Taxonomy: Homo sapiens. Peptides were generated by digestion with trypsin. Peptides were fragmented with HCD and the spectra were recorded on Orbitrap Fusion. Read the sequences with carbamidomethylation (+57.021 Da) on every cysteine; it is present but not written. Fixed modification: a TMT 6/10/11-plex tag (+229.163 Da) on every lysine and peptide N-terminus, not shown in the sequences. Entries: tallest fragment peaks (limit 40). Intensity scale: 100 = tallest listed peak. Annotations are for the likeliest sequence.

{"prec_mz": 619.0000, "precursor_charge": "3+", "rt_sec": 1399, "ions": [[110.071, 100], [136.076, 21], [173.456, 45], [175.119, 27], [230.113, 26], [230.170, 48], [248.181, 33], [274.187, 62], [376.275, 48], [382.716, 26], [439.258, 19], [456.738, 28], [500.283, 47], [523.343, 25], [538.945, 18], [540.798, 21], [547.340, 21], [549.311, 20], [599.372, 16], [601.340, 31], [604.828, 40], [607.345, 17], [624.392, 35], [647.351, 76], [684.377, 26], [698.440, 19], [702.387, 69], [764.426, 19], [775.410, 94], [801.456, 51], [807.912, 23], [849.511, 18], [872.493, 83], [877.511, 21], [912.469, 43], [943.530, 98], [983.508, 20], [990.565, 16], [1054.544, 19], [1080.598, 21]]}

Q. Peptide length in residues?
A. Residue count: 14.

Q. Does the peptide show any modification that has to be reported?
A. No modifications to list.

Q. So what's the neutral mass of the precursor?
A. Subtract 1.00728 from the m/z and multiply the result by 3: 1853.978 Da.

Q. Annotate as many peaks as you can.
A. 175.119 (y(1)+) | 274.187 (y(2)+) | 500.283 (y(4)+) | 647.351 (y(5)+) | 775.410 (y(6)+) | 912.469 (y(7)+) | 456.738 (y(7)++) | 983.508 (y(8)+) | 1054.544 (y(9)+) | 601.340 (b(3)+) | 702.387 (b(4)+) | 801.456 (b(5)+) | 872.493 (b(6)+) | 943.530 (b(7)+) | 1080.598 (b(8)+) | 540.798 (b(8)++) | 604.828 (b(9)++) | 684.377 (b(4)-H2O+) | 110.071 (imm(H)) | 230.170 (cleaved tag)

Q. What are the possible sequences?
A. ELETVAAHQFPEVR
Posterior probability: 99%

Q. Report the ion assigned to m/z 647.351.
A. The peak at m/z 647.351 is the ion y(5)+, which here means the last 5 residues (FPEVR), charge 1+.

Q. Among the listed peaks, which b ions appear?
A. b3, b4, b5, b6, b7, b8 and b9.

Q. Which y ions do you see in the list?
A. y1, y2, y4, y5, y6, y7, y8 and y9.

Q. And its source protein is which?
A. BOS complex subunit NCLN (NCLN, Q969V3), residues 340 to 353.